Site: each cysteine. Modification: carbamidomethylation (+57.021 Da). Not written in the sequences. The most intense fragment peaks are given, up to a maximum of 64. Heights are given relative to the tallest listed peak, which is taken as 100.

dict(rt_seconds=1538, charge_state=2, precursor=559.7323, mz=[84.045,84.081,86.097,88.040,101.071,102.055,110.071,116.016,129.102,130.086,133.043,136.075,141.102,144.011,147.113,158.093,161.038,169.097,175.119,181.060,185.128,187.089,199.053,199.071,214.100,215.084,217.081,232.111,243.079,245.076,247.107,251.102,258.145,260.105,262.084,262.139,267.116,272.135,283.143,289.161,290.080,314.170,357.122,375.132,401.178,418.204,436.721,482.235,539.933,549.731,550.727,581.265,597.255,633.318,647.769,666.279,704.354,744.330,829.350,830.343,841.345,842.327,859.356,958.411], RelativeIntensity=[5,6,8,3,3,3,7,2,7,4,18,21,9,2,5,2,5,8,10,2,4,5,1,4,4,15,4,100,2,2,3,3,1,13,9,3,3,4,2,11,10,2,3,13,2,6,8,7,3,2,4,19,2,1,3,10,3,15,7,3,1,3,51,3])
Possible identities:
  CVDYYENR [very high, 99%]
Modifications: only the fixed ones
Theoretical neutral mass: 1117.4499 Da
Precursor error: +0.2 ppm
Intensity explained: 60%
Bonds covered: 6 of 7
From protein: Cytoplasmic FMR1-interacting protein 1 (CYFIP1, Q7L576)
Residues: 245-252
Organism: Homo sapiens
Stretches of unproven order: C1-V2
Fragment assignments: 84.045 imm. E-H2O, 88.040 imm. D, 102.055 imm. E, 133.043 a1, 136.075 imm. Y, 158.093 y1-NH3, 175.119 y1, 232.111 a2, 260.105 b2, 272.135 y2-NH3, 289.161 y2, 357.122 b3-H2O, 375.132 b3, 401.178 y3-NH3, 418.204 y3, 550.727 p-H2O(2+), 581.265 y4, 744.330 y5, 841.345 y6-H2O, 842.327 y6-NH3, 859.356 y6

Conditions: Sample origin: Homo sapiens. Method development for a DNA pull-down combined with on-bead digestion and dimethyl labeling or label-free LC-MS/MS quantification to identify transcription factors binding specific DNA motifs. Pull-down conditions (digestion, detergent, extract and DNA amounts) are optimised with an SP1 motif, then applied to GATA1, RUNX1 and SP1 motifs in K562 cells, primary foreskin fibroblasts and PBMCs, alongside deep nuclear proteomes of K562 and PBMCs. The sample: material: peripheral blood mononuclear cell nuclear extract; treatment: none (nuclear proteome); extract: nuclear extract, FASP digest; method: label-free, SAX fractionation; fraction: SAX pH 5. Fragmented using HCD.